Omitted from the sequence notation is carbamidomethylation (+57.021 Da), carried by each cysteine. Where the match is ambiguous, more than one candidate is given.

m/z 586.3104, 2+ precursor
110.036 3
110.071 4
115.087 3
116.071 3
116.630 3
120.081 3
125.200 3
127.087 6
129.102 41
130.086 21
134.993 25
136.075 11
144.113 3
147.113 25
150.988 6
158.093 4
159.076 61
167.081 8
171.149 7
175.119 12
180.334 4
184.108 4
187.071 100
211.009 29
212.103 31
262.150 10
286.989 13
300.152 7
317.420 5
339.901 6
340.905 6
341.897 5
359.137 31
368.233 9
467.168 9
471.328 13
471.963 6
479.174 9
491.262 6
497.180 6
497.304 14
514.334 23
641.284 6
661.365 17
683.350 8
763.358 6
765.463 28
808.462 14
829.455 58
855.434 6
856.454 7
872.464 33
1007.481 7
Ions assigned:
y1 147.113
y4 514.334
y5 661.365
y7 872.464
b2 187.071
b3 300.152
y1-H2O 129.102
y1-NH3 130.086
y4-NH3 497.304
y7-CH4SO 808.462
y7-NH3 855.434
a2 159.076
int PNM(ox) 359.137
Best hit: DALPNM(ox)PVK(carb)K
Est. probability: 85%
Also possible: none of these (prob. 15%)
Theoretical neutral mass: 1170.6067 Da
Mass error: -0.4 ppm
Intensity explained: 50%
Cleavages seen: 5 of 9
Organism: Synechococcus elongatus
Residues whose order the peaks leave open: D1-A2, P4-N5, P7-K9

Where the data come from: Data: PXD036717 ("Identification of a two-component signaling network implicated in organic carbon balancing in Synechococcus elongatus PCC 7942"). Organism(s): Synechococcus elongatus PCC 7942 = FACHB-805. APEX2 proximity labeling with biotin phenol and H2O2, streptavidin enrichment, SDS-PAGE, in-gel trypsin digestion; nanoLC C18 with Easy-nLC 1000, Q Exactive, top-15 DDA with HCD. Recorded for this sample: strain: PCC 7942; material: cells; genotype: sucrose export strain (CscB-SPS); extract: streptavidin-enriched biotinylated proteins; comparison: ManS-APEX2 bait versus parent strain without fusion. The proteins had been digested by trypsin. Instrument used: Q Exactive. The software merged each recognised isotope cluster into one peak at charge 1.